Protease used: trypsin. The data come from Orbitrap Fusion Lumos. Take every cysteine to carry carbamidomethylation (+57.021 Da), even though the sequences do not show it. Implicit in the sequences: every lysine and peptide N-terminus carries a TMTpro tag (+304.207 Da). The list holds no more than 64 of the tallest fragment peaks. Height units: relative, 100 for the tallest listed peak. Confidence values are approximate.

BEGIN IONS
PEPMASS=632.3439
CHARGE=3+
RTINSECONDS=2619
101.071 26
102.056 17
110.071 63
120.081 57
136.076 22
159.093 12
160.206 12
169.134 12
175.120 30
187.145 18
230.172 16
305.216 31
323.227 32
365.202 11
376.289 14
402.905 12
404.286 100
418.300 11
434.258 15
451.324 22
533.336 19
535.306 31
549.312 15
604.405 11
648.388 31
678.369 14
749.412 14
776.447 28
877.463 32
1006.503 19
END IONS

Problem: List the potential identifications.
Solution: ETLQLEGAAEAGFVR
Certainty: 0.90
Competing matches: none in contention

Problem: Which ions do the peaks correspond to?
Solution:
175.120  y(1)
549.312  y(5)
678.369  y(6)
877.463  y(9)
1006.503  y(10)
434.258  b(1)
535.306  b(2)
648.388  b(3)
776.447  b(4)
101.071  immonium Q
102.056  immonium E
120.081  immonium F
305.216  whole tag

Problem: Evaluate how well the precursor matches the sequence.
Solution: A theoretical m/z of 632.3446 puts the error at -1.2 ppm.

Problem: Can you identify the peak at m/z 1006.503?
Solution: m/z 1006.503 is identified as y(10), representing the last 10 residues (EGAAEAGFVR), charge 1+.

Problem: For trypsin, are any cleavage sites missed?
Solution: Missed sites: 0.